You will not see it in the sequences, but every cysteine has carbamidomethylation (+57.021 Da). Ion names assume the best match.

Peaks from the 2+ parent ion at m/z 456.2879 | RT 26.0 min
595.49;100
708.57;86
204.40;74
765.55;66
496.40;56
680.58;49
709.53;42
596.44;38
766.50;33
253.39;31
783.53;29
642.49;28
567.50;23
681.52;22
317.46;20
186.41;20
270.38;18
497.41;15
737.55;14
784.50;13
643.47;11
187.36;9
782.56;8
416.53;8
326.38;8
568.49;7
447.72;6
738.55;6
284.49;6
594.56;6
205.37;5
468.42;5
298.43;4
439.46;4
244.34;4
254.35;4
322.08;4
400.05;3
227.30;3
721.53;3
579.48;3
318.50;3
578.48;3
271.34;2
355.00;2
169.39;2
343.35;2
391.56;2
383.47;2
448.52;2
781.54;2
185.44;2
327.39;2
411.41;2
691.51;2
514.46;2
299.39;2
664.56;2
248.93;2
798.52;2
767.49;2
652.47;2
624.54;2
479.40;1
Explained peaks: {"y_2": 204.40, "b_2": 270.38, "y_3": 317.46, "y_7++": 400.05, "y_4": 416.53, "a_4": 468.42, "b_4": 496.40, "b_4 M+1": 497.41, "a_5": 567.50, "b_5-NH3": 578.48, "b_5": 595.49, "b_5 M+1": 596.44, "y_6": 642.49, "y_6 M+1": 643.47, "b_6": 708.57, "b_6 M+1": 709.53, "a_7": 737.55, "b_7": 765.55, "b_7 M+1": 766.50}
Suggested sequence: LRPEVLGK (confidence 0.98)
Modifications: none; Error: +1.4 ppm; Cleavages seen: 6 of 7; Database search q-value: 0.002; Precursor neutral mass: 910.561 Da; Residues whose order the peaks leave open: P3-E4

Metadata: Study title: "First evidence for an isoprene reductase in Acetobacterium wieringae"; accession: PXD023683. The sample: organism: enrichment culture (Acetobacterium wieringae and Comamonas sp.); material: cells; medium: H2/bicarbonate minimal medium; treatment: isoprene; time: 10 days. Peptides were produced with trypsin as the protease. Which instrument and fragmentation? Orbitrap Fusion Lumos and HCD. Low-resolution MS/MS; allow 0.5 m/z on fragment masses.